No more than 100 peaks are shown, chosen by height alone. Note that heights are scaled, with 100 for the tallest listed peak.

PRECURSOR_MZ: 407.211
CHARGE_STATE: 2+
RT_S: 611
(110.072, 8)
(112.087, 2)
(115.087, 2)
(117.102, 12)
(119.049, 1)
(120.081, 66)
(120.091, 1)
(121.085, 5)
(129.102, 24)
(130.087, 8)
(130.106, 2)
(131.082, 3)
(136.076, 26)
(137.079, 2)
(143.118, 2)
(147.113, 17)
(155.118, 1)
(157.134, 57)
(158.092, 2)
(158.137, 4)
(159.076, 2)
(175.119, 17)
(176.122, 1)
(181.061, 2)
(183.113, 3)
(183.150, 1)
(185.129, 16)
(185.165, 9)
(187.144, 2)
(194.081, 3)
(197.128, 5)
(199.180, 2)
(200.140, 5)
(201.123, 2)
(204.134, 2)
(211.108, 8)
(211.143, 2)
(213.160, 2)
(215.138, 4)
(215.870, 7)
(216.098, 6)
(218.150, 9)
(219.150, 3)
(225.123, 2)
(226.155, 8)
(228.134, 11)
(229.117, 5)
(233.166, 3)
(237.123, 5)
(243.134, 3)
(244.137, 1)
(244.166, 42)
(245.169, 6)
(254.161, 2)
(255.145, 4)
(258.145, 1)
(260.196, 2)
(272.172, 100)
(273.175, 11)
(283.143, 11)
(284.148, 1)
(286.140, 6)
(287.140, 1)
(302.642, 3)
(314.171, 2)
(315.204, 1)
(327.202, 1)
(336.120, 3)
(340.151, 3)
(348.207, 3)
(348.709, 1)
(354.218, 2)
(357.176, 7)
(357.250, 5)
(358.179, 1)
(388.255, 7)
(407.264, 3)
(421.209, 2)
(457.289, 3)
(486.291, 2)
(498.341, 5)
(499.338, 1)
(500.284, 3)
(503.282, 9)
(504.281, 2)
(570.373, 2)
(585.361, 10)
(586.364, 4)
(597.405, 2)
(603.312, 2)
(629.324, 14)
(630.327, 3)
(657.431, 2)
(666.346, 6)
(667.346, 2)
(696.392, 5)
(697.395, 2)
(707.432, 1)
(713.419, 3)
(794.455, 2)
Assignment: FYDGLAK
Estimated confidence: 99%
Modified residues: none
Molecular formula: C39H56N8O11
Bond coverage: 5 of 6
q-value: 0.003
Stretches of unproven order: G4-L5
What each peak is: immonium F = 120.081; immonium Y = 136.076; y1-H2O = 129.102; y1 = 147.113; a2 = 283.143; y5 = 503.282; y2 = 218.150; y1-NH3 = 130.087; int(DGLA) = 357.176; y4 = 388.255; y6 = 666.346; int(DGL) = 286.140; immonium F isotope = 121.085; y2-H2O = 200.140; int(YDG) = 336.120; y2-NH3 = 201.123; y6 isotope = 667.346; immonium Y isotope = 137.079; y5 isotope = 504.281; y1-H2O isotope = 130.106; a2 isotope = 284.148; int(DGLA) isotope = 358.179; int(DGL) isotope = 287.140

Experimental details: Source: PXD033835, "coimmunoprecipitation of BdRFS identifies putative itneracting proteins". Sample organism: Brachypodium distachyon. Experimental condition: material: leaf; health: healthy; extract: co-immunoprecipitation eluate, in-gel trypsin digest. Digestion enzyme: trypsin. Instrument: Q Exactive HF, HCD.